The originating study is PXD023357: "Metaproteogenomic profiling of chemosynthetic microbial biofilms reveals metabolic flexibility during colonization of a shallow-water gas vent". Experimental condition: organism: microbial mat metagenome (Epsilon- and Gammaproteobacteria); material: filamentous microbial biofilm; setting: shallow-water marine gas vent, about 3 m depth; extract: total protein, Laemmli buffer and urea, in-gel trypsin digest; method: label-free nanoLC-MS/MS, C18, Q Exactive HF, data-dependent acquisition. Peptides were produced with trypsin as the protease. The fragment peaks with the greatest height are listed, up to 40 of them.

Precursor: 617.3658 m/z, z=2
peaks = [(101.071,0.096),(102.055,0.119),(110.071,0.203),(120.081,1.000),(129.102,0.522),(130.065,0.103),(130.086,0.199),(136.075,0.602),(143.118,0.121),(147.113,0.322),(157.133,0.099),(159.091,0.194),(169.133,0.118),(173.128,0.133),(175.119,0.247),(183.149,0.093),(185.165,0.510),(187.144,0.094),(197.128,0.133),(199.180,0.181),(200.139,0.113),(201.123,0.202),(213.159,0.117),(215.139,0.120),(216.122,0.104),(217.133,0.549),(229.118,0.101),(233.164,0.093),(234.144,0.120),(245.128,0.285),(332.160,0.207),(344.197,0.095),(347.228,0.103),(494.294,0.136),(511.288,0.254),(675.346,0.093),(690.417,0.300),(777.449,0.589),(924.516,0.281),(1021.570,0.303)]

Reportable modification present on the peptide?
Negative.

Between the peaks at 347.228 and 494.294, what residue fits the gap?
The gap comes to 147.066. The residue that fits is phenylalanine (F), residue mass 147.068.

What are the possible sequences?
VIPFSPVFLSK
Confidence: 99%

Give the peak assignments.
120.081 [imm F] | 129.102 [y1-H2O] | 130.086 [y1-NH3] | 147.113 [y1] | 169.133 [internal-PV-CO] | 173.128 [internal-LS-CO] | 185.165 [a2] | 197.128 [internal-PV] | 201.123 [internal-LS] | 213.159 [b2] | 217.133 [internal-PF-CO] | 234.144 [y2] | 245.128 [internal-PF] | 332.160 [internal-PFS] | 344.197 [internal-PVF] | 347.228 [y3] | 494.294 [y4] | 511.288 [y9++] | 675.346 [internal-PFSPVF] | 690.417 [y6] | 777.449 [y7] | 924.516 [y8] | 1021.570 [y9]

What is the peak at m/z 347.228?
The peak at m/z 347.228 comes from y3, that is, the last 3 residues (LSK), charge 1+.